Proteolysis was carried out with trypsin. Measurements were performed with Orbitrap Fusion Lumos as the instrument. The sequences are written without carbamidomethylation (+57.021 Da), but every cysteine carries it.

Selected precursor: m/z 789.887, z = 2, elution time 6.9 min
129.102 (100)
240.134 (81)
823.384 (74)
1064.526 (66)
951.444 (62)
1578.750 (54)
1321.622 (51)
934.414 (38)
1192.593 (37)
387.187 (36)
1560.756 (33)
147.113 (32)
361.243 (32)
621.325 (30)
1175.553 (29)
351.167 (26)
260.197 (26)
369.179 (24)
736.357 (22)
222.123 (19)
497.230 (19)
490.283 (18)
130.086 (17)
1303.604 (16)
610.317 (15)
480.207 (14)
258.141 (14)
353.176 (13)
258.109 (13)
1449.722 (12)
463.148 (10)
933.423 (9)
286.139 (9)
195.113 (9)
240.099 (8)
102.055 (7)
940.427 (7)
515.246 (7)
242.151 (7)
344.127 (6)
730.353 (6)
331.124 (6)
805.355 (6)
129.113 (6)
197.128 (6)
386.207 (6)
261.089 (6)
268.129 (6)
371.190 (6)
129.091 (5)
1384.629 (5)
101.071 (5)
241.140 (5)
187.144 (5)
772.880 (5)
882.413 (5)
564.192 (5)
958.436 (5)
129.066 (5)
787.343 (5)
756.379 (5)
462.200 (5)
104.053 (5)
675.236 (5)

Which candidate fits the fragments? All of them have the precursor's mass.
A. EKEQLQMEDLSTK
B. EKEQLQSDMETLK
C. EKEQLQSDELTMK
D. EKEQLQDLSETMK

It is B, EKEQLQSDMETLK. Matches (b and y ions) = 11 for A, 17 for B, 14 for C and 11 for D.

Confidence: very strong
Peak assignments:
| m/z | ion |
|---|---|
| 147.113 | y1 |
| 260.197 | y2 |
| 361.243 | y3 |
| 490.283 | y4 |
| 621.325 | y5 |
| 736.357 | y6 |
| 823.384 | y7 |
| 951.444 | y8 |
| 1064.526 | y9 |
| 1192.593 | y10 |
| 1321.622 | y11 |
| 1449.722 | y12 |
| 258.141 | b2 |
| 387.187 | b3 |
| 515.246 | b4 |
| 756.379 | b6 |
| 958.436 | b8 |
| 129.102 | y1-H2O |
| 130.086 | y1-NH3 |
| 933.423 | y8-H2O |
| 934.414 | y8-NH3 |
| 1175.553 | y10-NH3 |
| 1303.604 | y11-H2O |
| 240.134 | b2-H2O |
| 369.179 | b3-H2O |
| 497.230 | b4-H2O |
| 610.317 | b5-H2O |
| 940.427 | b8-H2O |
| 102.055 | a1 |
| 240.099 | internal EQ-H2O |
| 242.151 | internal QL |
| 258.109 | internal EQ |
| 261.089 | internal ME |
| 331.124 | internal QSD |
| 371.190 | internal EQL |
| 463.148 | internal SDME |
| 101.071 | imm(Q) |
| 104.053 | imm(M) |